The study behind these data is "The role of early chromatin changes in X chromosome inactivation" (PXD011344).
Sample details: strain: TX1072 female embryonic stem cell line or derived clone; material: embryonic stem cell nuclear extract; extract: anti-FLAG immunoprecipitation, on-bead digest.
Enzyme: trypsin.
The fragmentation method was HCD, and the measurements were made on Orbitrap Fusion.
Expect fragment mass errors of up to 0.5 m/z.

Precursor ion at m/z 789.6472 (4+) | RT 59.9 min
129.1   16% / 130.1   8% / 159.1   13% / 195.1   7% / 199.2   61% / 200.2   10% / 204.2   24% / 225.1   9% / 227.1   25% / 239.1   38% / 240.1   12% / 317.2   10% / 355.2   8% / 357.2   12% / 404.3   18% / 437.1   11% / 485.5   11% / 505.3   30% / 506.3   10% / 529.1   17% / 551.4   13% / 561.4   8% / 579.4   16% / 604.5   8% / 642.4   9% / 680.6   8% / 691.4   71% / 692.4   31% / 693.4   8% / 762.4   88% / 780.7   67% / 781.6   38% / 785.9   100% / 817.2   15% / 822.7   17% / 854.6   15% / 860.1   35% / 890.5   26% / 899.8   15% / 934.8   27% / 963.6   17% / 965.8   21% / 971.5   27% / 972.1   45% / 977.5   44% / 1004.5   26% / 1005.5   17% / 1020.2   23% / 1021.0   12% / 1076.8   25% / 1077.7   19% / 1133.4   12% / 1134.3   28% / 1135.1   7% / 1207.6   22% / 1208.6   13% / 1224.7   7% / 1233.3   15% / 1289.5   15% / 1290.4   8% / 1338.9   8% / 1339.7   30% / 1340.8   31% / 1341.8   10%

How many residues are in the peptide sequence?
28 residues in total.

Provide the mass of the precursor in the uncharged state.
3154.560 Da, found by subtracting 1.00728 from the m/z and multiplying the difference by 4.

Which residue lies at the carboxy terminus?
K, that is, lysine.

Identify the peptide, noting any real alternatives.
LIQSHPESAEDLKEKCTELNQAWTSLGK, almost certain

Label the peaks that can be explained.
{"129.1": "y1-H2O", "159.1": "immonium W", "199.2": "a2", "204.2": "y2", "227.1": "b2", "317.2": "y3", "355.2": "b3", "404.3": "y4", "505.3": "y5", "506.3": "y5 M+1", "551.4": "a5", "561.4": "b5-H2O", "579.4": "b5", "604.5": "b11^2", "680.6": "b18^3", "691.4": "y6", "692.4": "y6 M+1", "762.4": "y7", "822.7": "b22^3", "854.6": "y15^2", "860.1": "y23^3", "890.5": "y8", "963.6": "b9", "977.5": "y26^3", "1004.5": "y9", "1005.5": "y9 M+1", "1020.2": "b18^2", "1076.8": "b19^2", "1207.6": "b11", "1208.6": "b11 M+1", "1233.3": "b22^2", "1289.5": "y23^2"}